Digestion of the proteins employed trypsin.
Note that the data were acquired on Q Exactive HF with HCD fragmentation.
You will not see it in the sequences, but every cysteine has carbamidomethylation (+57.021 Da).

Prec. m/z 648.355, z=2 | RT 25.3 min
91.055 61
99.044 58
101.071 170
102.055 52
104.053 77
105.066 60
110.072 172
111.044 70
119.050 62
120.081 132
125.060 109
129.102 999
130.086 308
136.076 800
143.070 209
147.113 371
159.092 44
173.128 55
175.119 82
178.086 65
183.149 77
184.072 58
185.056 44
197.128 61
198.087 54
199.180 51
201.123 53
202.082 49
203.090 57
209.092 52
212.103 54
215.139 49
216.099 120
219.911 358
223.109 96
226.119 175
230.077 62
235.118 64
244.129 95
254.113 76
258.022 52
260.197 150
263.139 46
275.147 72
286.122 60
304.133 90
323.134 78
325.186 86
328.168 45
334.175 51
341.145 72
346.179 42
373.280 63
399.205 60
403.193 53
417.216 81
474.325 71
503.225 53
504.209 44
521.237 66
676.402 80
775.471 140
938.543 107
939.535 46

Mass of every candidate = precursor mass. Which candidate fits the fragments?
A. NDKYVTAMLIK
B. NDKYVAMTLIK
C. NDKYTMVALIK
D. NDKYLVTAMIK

NDKYVAMTLIK, option B. Tally of matched b and y ions: 8 for A, 10 for B, 7 for C and 6 for D.

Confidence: almost certain, 99%
Fragment ions:
imm(M)	104.053
y1-H2O	129.102
y1-NH3	130.086
imm(Y)	136.076
y1	147.113
a2	202.082
b2	230.077
y2	260.197
internal-AMT-H2O	286.122
internal-AMT	304.133
internal-YVA	334.175
b3-NH3	341.145
b6 2+	346.179
y3	373.280
internal-AMTL	417.216
y4	474.325
b4-H2O	503.225
b4-NH3	504.209
b4	521.237
y6	676.402
y7	775.471
y8	938.543